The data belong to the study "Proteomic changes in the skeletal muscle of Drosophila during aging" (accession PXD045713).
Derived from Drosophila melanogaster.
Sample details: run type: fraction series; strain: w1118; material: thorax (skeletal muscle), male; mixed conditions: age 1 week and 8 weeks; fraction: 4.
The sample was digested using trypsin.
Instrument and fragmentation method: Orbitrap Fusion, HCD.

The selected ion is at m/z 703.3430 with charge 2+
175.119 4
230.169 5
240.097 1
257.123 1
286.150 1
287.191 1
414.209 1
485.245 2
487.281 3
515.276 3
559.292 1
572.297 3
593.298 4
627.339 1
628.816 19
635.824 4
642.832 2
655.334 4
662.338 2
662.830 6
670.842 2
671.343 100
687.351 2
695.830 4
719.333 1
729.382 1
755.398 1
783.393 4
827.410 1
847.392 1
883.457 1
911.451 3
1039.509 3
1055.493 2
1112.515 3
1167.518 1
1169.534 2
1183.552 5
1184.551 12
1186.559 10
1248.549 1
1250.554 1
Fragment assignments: 175.12 (y1), 559.29 (y4), 687.35 (y5), 287.19 (b1), 515.28 (b4), 572.30 (b5), 719.33 (b6), 847.39 (b7), 286.15 (y2-NH3), 414.21 (y3-NH3), 827.41 (y7-CH4SO), 1055.49 (y10-CH4SO), 655.33 (b6-CH4SO), 783.39 (b7-CH4SO), 911.45 (b8-CH4SO), 1039.51 (b9-CH4SO), 487.28 (a4), 671.34 (precursor-CH4SO++), 230.17 (cleaved tag)
Peptide candidates: {"(tmt)-GGGNGM(ox)QQQQR": 0.90}
Modified residues: a TMT 6/10/11-plex tag on the N-terminus and oxidation on M6
Bond coverage: 6 of 10
Source protein: Trailer hitch, isoform H (tral, M9PF20)
Position in protein: 328-338
Residues whose order the peaks leave open: G2-N4